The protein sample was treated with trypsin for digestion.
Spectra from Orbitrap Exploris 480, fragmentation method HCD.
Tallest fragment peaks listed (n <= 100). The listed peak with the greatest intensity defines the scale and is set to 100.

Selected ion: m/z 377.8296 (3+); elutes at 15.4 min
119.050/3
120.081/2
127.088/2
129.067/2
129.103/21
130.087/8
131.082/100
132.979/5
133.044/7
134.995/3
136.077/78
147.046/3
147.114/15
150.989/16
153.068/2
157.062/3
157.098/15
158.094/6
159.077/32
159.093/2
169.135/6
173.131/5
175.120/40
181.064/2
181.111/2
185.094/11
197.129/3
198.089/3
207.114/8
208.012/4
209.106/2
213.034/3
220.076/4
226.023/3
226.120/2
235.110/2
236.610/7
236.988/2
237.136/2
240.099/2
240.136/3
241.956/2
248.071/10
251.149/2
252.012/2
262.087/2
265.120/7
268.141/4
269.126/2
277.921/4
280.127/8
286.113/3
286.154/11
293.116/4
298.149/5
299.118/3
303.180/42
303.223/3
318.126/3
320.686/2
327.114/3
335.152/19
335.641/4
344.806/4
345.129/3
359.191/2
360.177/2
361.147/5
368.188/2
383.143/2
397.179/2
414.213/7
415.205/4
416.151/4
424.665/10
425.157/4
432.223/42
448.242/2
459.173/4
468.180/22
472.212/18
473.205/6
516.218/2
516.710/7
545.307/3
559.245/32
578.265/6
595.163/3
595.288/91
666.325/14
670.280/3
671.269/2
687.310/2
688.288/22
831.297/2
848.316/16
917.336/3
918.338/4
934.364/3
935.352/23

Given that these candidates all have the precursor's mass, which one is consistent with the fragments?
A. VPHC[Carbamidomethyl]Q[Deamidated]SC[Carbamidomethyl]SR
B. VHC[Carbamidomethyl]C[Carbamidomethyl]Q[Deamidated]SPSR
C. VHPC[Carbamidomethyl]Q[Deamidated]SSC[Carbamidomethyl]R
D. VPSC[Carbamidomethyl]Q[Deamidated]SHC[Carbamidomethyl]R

Pick D, VPSC[Carbamidomethyl]Q[Deamidated]SHC[Carbamidomethyl]R. The b and y ions that match come to 5 for A, 3 for B, 4 for C and 13 for D.

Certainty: 99%
Ions assigned: 175.120: y(1), 559.245: y(4), 935.352: y(7), 468.180: y(7)(2+), 688.288: y(5), 335.152: y(2), 472.212: y(3), 848.316: y(6), 424.665: y(6)(2+), 280.127: y(4)(2+), 516.710: y(8)(2+), 236.610: y(3)(2+), 133.044: imm C(cam), 158.094: y(1)-NH3, 169.135: a(2), 459.173: y(7)-H2O(2+), 416.151: y(6)-NH3(2+), 335.641: y(5)-H2O(2+), 344.806: y(8)(3+), 917.336: y(7)-H2O, 197.129: b(2), 670.280: y(5)-H2O, 318.126: y(2)-NH3, 831.297: y(6)-NH3